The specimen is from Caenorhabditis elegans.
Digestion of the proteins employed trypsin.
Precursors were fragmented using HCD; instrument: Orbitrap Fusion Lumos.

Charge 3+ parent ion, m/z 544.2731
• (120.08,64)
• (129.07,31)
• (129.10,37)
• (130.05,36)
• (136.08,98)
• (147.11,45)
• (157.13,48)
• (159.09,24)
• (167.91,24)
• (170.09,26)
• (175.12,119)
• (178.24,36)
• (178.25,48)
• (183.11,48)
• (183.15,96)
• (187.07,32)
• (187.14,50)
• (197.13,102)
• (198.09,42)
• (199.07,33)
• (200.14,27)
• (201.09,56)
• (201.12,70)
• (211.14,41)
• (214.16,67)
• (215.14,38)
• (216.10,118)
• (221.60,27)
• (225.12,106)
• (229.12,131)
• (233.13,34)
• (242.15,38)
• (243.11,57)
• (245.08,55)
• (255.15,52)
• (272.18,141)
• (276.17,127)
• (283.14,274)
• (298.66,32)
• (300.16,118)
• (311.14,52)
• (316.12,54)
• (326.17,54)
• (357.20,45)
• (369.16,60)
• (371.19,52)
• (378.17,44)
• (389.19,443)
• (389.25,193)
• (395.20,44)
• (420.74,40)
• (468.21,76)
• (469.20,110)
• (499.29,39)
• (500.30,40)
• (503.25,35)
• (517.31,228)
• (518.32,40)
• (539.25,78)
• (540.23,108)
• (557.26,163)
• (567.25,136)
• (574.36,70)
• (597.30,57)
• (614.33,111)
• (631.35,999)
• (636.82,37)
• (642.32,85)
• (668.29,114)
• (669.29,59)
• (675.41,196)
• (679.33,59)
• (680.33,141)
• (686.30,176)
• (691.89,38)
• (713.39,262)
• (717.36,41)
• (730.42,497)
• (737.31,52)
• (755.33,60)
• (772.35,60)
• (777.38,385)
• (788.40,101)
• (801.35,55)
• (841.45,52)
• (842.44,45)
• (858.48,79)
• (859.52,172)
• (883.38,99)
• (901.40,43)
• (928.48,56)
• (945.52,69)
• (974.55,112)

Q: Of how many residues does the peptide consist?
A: A total of 14 residues.

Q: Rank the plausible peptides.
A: QLEDAESQVNQLTR - 0.99

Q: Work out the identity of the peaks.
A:
631.35 y_5
730.42 y_6
517.31 y_4
389.25 y_3
686.30 b_6
557.26 b_5
276.17 y_2
175.12 y_1
216.10 int(SQ)
668.29 b_6-18
614.33 y_5-17
469.20 b_4-17
540.23 b_5-17
225.12 b_2-17
197.13 int(LT-18)
883.38 b_8-18
858.48 y_7
539.25 b_5-18
468.21 b_4-18
945.52 y_8
214.16 a_2
755.33 b_7-18
243.11 int(NQ)
201.09 int(AE)
928.48 y_8-17
245.08 int(ED)
316.12 int(EDA)
841.45 y_7-17
371.19 b_3
187.14 int(LT-28)
198.09 int(SQ-18)
420.74 y_7-18^2
499.29 y_4-18
215.14 int(LT)
242.15 b_2
187.07 int(DA)

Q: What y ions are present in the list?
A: y1, y2, y3, y4, y5, y6, y7 and y8.